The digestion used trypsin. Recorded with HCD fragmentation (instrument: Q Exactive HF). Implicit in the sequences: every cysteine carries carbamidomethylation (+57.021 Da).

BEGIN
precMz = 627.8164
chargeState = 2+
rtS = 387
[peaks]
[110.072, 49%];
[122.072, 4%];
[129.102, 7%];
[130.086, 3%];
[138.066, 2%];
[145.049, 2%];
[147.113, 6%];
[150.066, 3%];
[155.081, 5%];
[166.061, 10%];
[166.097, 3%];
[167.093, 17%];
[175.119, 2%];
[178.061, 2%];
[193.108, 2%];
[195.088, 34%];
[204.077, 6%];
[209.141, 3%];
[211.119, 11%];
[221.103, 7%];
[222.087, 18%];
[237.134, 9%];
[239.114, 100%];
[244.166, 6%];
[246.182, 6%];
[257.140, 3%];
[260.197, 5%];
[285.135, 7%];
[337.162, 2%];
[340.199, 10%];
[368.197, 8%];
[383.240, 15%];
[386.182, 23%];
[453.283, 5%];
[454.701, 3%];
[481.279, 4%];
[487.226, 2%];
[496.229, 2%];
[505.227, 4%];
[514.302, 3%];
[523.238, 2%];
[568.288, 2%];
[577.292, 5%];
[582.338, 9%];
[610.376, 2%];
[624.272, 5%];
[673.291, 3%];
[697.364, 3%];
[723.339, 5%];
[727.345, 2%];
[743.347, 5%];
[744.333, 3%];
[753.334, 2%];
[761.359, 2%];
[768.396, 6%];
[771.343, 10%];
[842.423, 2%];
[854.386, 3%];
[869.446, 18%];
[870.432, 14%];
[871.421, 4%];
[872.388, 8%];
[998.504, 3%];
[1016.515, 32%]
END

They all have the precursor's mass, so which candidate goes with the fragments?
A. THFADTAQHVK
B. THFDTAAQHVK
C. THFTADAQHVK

C, which is THFTADAQHVK. b and y ions matched in the spectrum: 13 for A, 13 for B and 16 for C.

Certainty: confident
Labelled peaks: 147.113 = y(1) +K | 246.182 = y(2) +V | 383.240 = y(3) +H | 582.338 = y(5) +AQ | 697.364 = y(6) +D | 768.396 = y(7) +A | 869.446 = y(8) +T | 1016.515 = y(9) +F | 577.292 = y(10) 2+ +H | 239.114 = b(2) +TH | 386.182 = b(3) +F | 487.226 = b(4) +T | 673.291 = b(6) +AD | 744.333 = b(7) +A | 872.388 = b(8) +Q | 505.227 = b(9) 2+ +H | 129.102 = y(1)-H2O | 130.086 = y(1)-NH3 | 998.504 = y(9)-H2O | 568.288 = y(10)-H2O 2+ | 221.103 = b(2)-H2O | 854.386 = b(8)-H2O | 496.229 = b(9)-H2O 2+ | 211.119 = a(2) | 209.141 = internal-HV-CO | 237.134 = internal-HV | 257.140 = internal-HF-CO | 285.135 = internal-HF | 337.162 = internal-AQH | 110.072 = immonium H